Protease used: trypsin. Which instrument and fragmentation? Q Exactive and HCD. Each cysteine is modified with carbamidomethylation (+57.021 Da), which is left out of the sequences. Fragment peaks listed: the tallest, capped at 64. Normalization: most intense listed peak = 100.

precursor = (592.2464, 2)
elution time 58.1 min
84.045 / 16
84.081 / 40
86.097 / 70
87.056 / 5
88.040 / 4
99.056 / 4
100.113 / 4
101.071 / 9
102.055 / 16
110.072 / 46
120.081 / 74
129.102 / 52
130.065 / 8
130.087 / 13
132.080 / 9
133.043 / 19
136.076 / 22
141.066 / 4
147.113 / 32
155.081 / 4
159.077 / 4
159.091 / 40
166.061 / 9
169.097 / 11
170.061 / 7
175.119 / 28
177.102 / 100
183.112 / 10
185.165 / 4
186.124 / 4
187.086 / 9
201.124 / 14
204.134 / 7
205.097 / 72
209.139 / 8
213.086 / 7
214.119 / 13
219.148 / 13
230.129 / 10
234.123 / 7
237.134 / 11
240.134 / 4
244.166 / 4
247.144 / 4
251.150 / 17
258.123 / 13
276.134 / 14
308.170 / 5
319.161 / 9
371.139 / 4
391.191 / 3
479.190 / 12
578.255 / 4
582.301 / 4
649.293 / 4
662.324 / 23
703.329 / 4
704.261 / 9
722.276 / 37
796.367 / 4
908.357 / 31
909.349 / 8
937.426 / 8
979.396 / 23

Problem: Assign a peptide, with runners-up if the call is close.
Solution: GFAWENCGDK, 98%

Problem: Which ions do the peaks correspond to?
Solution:
  84.05 imm. E-H2O
  84.08 imm. K-NH3
  87.06 imm. N
  88.04 imm. D
  102.06 imm. E
  120.08 imm. F
  129.10 y1-H2O
  130.09 y1-NH3
  133.04 imm. C(cam)
  147.11 y1
  159.09 imm. W
  177.10 a2
  187.09 b2-H2O
  205.10 b2
  258.12 b3-H2O
  276.13 b3
  319.16 y3
  479.19 y4
  704.26 y6-H2O
  722.28 y6
  908.36 y7
  979.40 y8

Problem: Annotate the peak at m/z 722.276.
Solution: The m/z 722.276 peak is y6, meaning the last 6 residues (ENCGDK), charge 1+.

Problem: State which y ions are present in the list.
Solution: y1, y3, y4, y6, y7 and y8.

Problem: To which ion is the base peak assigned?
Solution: The peak at m/z 177.102 belongs to a2, i.e. the first 2 residues (GF), charge 1+, minus CO.

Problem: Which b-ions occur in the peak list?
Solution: b2 and b3.